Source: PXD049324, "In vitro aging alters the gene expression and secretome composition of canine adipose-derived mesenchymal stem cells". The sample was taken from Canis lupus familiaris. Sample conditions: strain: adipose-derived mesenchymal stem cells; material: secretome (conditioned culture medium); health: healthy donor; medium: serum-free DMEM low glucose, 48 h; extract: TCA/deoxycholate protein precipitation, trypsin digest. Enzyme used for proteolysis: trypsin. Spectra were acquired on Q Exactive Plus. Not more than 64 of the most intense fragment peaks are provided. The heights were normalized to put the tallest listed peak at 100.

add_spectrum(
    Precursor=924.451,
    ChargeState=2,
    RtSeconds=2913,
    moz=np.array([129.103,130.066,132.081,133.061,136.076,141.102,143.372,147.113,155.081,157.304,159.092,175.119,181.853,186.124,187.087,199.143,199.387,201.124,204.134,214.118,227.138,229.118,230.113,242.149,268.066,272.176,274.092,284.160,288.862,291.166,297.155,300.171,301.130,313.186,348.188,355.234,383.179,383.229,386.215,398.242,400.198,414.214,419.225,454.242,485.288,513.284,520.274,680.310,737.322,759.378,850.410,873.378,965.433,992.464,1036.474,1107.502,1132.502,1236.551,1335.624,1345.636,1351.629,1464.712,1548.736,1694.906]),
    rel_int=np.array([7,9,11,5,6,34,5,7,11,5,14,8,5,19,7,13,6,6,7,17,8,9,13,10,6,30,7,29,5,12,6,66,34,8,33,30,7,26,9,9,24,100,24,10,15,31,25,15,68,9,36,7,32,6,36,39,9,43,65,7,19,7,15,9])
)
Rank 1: IWNVVEAADIGC(cam)TAGSGK
Posterior probability: 99%
Modified residues: carbamidomethylation on C12
From protein: Complement C3 (C3, A0A8C0NYP3)
Protein's organism: Canis lupus
Fragment assignments: y1-H2O 129.103 | y1 147.113 | W immonium 159.092 | y2-H2O 186.124 | int VV 199.143 | int VE-CO 201.124 | y2 204.134 | int NV 214.118 | int VE 229.118 | int TAG 230.113 | a2 272.176 | y3 291.166 | b2 300.171 | int WN 301.130 | int NVV 313.186 | y4 348.188 | a3 386.215 | int WNV 400.198 | b3 414.214 | y5 419.225 | a4 485.288 | b4 513.284 | y6 520.274 | y7 680.310 | y8 737.322 | y9 850.410 | y10 965.433 | y11 1036.474 | y12 1107.502 | y13 1236.551 | y14 1335.624 | y16 1548.736